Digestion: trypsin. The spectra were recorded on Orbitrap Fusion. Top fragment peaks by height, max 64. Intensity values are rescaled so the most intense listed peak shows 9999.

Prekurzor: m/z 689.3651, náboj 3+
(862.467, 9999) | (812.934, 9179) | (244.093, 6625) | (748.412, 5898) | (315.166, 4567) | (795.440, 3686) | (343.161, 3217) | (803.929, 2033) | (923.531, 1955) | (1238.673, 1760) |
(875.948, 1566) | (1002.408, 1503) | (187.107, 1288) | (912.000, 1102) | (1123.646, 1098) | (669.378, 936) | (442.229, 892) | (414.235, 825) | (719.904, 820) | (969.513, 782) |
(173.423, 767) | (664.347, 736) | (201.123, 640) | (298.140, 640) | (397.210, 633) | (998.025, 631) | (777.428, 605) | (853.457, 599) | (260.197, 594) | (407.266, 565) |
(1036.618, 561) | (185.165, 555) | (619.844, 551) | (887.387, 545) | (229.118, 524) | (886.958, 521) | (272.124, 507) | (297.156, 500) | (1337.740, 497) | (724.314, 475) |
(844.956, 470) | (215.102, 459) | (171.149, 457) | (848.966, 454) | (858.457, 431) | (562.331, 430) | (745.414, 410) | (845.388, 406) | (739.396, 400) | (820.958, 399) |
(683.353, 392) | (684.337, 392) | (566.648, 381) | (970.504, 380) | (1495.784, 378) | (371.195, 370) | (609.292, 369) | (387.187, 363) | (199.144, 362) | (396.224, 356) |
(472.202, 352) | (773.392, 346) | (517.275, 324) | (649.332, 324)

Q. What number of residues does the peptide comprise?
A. It contains 20 residues.

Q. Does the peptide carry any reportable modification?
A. The answer is no.

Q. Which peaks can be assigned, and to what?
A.
y2 +IK	260.20
y3 +F	407.27
y7	795.44
y8 +K	923.53
y9 +I	1036.62
y10 +S	1123.65
y10++	562.33
y11 +D	1238.67
y11++	619.84
y12 +V	1337.74
y12++	669.38
y13++ +T	719.90
y14++ +G	748.41
y15++ +E	812.93
y16++ +V	862.47
y17++ +V	912.00
y18++ +D	969.51
y19++ +G	998.03
b3 +AGD	244.09
b4 +V	343.16
b5 +V	442.23
y15-H2O++	803.93
y16-H2O++	853.46
a4	315.17
a5	414.24
int. VV-CO	171.15
int. DV-CO	187.11
int. VV	199.14
int. TV	201.12
int. DV	215.10
int. VE	229.12
int. GDV	272.12
int. GDVV	371.20
int. VEGT	387.19
int. PYGAFI	649.33

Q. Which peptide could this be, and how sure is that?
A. AGDVVEGTVDSIKPYGAFIK (99%)